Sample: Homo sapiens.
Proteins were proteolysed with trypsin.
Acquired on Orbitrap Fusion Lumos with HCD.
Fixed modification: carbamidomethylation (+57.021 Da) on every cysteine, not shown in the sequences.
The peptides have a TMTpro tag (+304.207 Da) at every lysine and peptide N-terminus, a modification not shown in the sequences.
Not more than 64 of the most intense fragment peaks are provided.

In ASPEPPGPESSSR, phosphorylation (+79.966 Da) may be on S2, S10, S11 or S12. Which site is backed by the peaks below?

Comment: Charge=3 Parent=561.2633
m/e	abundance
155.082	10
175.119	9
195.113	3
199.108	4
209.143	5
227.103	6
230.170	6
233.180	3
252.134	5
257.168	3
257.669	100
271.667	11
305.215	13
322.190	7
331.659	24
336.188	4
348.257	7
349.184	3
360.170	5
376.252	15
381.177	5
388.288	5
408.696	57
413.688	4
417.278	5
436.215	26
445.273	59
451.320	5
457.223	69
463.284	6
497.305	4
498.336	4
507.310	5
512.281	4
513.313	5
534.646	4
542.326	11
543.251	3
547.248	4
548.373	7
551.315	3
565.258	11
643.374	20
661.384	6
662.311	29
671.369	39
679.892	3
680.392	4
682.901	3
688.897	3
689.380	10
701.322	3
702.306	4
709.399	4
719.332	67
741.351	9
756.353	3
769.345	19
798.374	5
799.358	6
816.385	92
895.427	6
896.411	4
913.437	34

site: S2 | peptide: AS(ph)PEPPGPESSSR. The observation of y9^2 at 457.223, y7 at 719.332 and y8 at 816.385 is consistent with S2 and inconsistent with S10. The assignment to S2 agrees with y9^2 at 457.223, y7 at 719.332 and y8 at 816.385, while the assignment to S11 does not. Localization to S2 is in line with y9^2 at 457.223, y7 at 719.332 and y8 at 816.385; localization to S12 is not.

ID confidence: confident
Annotation:
155.082: internal PG
175.119: y1
195.113: internal PP
199.108: internal PE-CO
227.103: internal PE
252.134: internal PPG
305.215: cleaved tag
331.659: y6^2
348.257: a1
349.184: y3
360.170: y7^2
376.252: b1
381.177: internal EPPG
408.696: y8^2
436.215: y4
445.273: b2-H3PO4
457.223: y9^2
542.326: b3-H3PO4
543.251: b2
547.248: y5-H2O
565.258: y5
662.311: y6
671.369: b4-H3PO4
701.322: y7-H2O
702.306: y7-NH3
719.332: y7
741.351: a4
769.345: b4
798.374: y8-H2O
799.358: y8-NH3
816.385: y8
895.427: y9-H2O
896.411: y9-NH3
913.437: y9